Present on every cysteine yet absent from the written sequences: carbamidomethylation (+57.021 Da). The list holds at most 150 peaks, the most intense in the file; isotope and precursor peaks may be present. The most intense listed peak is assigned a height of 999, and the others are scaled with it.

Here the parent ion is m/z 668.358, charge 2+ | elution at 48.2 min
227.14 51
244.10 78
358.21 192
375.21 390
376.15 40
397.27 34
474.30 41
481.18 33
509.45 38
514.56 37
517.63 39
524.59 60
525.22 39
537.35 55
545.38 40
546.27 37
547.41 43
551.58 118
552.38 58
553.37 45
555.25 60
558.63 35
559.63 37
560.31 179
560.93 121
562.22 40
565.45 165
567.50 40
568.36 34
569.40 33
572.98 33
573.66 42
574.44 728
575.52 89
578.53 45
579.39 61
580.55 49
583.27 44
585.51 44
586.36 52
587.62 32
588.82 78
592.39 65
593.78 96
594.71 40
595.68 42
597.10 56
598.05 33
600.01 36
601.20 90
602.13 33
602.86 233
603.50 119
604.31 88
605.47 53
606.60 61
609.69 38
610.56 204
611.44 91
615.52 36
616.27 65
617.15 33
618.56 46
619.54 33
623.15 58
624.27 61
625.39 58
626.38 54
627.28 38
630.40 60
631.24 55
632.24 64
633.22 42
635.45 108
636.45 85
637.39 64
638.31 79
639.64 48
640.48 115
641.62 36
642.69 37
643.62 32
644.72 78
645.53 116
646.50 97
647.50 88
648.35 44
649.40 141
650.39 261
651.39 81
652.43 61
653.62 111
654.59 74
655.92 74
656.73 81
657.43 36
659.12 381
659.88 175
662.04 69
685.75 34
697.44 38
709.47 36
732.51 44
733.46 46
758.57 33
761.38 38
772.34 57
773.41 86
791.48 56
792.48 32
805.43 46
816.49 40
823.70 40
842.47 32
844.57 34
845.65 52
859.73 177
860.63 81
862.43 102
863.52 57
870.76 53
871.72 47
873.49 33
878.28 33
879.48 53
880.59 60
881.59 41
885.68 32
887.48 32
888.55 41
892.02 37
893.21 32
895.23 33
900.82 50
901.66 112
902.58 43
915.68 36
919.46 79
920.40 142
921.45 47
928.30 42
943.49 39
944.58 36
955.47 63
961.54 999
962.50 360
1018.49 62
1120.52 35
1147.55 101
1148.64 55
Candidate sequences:
* GPLLGHTDAVWGL (99%)
Modified residues: none
Theoretical neutral mass: 1334.6983 Da
Neutral mass: 1334.701 Da
Specificity: one end was not made by the enzyme
Fragment annotation:
358.21: y3-NH3
375.21: y3
376.15: y3 iso1
474.30: y4
545.38: y5
574.44: b11++
602.86: b12++
659.12: p-H2O++
761.38: y7
773.41: b8-H2O
791.48: b8
792.48: b8 iso1
862.43: b9
863.52: b9 iso1
943.49: b10-H2O
955.47: y9
961.54: b10
962.50: b10 iso1
1147.55: b11
1148.64: b11 iso1

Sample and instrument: Recorded for this sample: run type: standard; material: synthetic tryptic peptide pool. Fragmentation was carried out by CID, with Orbitrap Fusion ETD as the instrument. Fragment tolerance: 0.5 m/z. The peptides are synthetic standards.